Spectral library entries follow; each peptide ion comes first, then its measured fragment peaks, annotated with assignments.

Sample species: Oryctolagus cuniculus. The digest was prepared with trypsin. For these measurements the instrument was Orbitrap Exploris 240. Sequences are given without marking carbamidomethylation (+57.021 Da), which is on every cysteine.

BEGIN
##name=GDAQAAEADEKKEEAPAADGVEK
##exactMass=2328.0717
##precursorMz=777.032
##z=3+
mz|int|ion
127.050|18|
129.102|59|y1-H2O
130.086|12|y1-NH3
143.081|8|internal AA
145.061|12|a2
147.113|23|y1
173.056|29|b2
183.076|15|internal AE-H2O
187.071|9|internal DA
198.087|8|
200.103|64|internal AQ
201.087|12|internal AE
216.098|9|a3
240.134|27|internal APA
243.109|28|
244.092|55|b3
254.114|8|internal AAE-H2O
258.144|26|y2-H2O
261.119|30|
271.140|13|internal AQA
272.122|11|internal AAE
276.155|25|y2
315.130|21|internal DAQ
316.111|8|internal EAD
354.140|15|b4-H2O
355.125|13|b4-NH3
355.164|11|internal PAAD
372.150|17|b4
380.155|8|
393.703|17|y8(2+)
398.167|10|
426.158|19|b5-NH3
432.245|54|y4
443.187|18|b5
514.225|8|b6
547.272|18|y5
618.310|20|y6
622.313|8|y12(2+)
686.360|13|y13(2+)
689.349|13|y7
690.334|18|
750.880|15|y14(2+)
786.400|100|y8
808.393|12|y15(2+)
812.378|9|
830.391|13|
843.913|28|y16(2+)
857.438|38|y9
899.428|11|y17-H2O(2+)
901.426|16|
908.435|33|y17(2+)
943.954|68|y18(2+)
970.465|12|y19-H2O(2+)
979.471|87|y19(2+)
986.480|26|y10
1030.467|14|
1034.990|17|y20-NH3(2+)
1043.508|9|y20(2+)
1097.514|8|y11-H2O
1101.508|22|
1115.522|37|y11
1172.544|14|
1243.617|34|y12
1371.710|8|y13
END
Estimated probability: 99%

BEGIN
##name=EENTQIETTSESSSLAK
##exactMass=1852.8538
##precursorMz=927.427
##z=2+
mz|int|ion
126.055|17|
129.102|26|y1-H2O
130.086|9|y1-NH3
138.055|48|
147.112|17|y1
168.065|22|
175.119|70|
183.148|23|
186.075|13|
204.087|20|
211.144|9|
216.097|19|internal NT
218.150|19|y2
230.113|16|internal TQ
231.096|11|a2
233.094|15|
241.081|19|b2-H2O
259.092|19|b2
290.147|23|
326.143|11|internal NTQ-H2O
327.129|20|
344.154|14|internal NTQ
355.126|29|b3-H2O
373.134|13|b3
396.159|24|
418.265|11|y4
438.162|42|
456.171|48|b4-H2O
474.183|14|b4
505.293|15|y5
516.279|51|
566.215|16|
567.204|17|
573.321|15|
584.234|19|b5-H2O
592.331|25|y6
602.237|10|b5
639.270|9|
652.297|11|
678.311|9|
697.311|13|b6-H2O
721.370|10|y7
760.334|10|
781.340|16|
808.394|31|y8
822.843|9|
871.379|72|
871.869|28|
883.403|39|
892.390|11|
909.445|59|y9
910.428|29|
961.515|10|
1010.495|59|y10
1121.535|25|y11-H2O
1129.420|12|
1139.541|100|y11
1226.485|24|
1252.630|71|y12
1363.640|15|y13-NH3
1380.666|21|y13
1481.712|13|y14
1644.706|13|
1645.690|16|
END
Estimated probability: 90%